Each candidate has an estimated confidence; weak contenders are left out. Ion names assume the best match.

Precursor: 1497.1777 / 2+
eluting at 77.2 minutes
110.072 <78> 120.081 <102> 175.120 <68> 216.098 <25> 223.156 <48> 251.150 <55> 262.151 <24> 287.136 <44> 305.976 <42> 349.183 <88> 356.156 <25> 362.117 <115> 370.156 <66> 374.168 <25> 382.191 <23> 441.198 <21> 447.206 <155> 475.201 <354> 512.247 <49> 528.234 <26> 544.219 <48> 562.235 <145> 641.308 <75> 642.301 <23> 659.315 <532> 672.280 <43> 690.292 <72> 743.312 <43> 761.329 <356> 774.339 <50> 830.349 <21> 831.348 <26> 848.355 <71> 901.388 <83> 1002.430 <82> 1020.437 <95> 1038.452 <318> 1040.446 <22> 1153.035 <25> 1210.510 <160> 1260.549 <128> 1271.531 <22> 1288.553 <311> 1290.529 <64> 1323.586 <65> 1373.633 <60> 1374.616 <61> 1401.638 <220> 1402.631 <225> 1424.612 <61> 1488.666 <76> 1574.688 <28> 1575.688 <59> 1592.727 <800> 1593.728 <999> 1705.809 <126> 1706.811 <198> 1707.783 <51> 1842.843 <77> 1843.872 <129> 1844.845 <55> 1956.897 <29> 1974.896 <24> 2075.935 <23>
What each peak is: 175.120: y1, 262.151: y2, 349.183: y3, 512.247: y4, 659.315: y5, 774.339: y6, 1038.452: y8, 1210.510: y10, 1323.586: y11, 1592.727: y14, 1705.809: y15, 362.117: b3, 475.201: b4, 562.235: b5, 690.292: b6, 761.329: b7, 848.355: b8, 1020.437: b10, 1288.553: b12, 1401.638: b13, 641.308: y5-H2O, 1575.688: y14-NH3, 1956.897: y17-NH3, 544.219: b5-H2O, 672.280: b6-H2O, 743.312: b7-H2O, 830.349: b8-H2O, 901.388: b9-H2O, 1002.430: b10-H2O, 1271.531: b12-NH3, 447.206: a4, 1260.549: a12, 1373.633: a13, 1488.666: precursor-NH3(2+), 216.098: internal SQ, 223.156: internal HL-CO, 251.150: internal HL, 287.136: internal SQA, 370.156: internal TMH, 374.168: internal SQAS, 382.191: internal MHL, 110.072: Imm-H, 120.081: Imm-F, 1402.631: b13+i, 1593.728: y14+i, 1706.811: y15+i
Call: C(+39.99)AFISQASATMHLPATIGDYTDFYSSR
P(correct): 0.70
Lower-ranked matches: something else (0.30)

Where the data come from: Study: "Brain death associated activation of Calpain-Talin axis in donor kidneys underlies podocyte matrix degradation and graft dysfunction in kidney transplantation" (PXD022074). The sample was obtained from Homo sapiens. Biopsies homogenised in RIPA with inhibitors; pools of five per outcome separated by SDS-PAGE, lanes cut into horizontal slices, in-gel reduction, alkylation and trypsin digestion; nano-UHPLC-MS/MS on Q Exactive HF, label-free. The sample: run type: fraction series; material: kidney cortex biopsy, pooled; fraction: gel slice 15. Proteolytic enzyme: trypsin. Source instrument: Q Exactive HF.